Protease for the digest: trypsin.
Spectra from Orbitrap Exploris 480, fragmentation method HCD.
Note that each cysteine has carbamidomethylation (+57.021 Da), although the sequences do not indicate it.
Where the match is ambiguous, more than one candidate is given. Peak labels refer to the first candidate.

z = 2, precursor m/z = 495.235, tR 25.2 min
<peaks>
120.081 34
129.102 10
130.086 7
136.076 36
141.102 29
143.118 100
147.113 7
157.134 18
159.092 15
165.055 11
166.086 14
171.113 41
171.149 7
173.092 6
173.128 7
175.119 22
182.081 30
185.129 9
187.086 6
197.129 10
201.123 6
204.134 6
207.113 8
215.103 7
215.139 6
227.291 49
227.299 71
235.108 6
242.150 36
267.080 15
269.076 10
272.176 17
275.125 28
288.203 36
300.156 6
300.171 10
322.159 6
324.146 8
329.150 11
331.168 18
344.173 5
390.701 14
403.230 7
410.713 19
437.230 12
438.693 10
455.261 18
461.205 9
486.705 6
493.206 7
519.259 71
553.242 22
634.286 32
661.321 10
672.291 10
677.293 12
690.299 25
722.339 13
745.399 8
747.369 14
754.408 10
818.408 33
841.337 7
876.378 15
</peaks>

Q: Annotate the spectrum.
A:
* 182.081 = y1
* 329.150 = y2
* 553.242 = y4
* 690.299 = y5
* 876.378 = y6
* 438.693 = y6++
* 300.171 = b2
* 437.230 = b3
* 661.321 = b5
* 331.168 = b5++
* 672.291 = y5-H2O
* 322.159 = b5-H2O++
* 272.176 = a2
* 461.205 = int(WHH)
* 120.081 = F immonium
* 136.076 = Y immonium
* 159.092 = W immonium

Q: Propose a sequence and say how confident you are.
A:
* IWHHSFY, probability 95%

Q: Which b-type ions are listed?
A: b2, b3 and b5.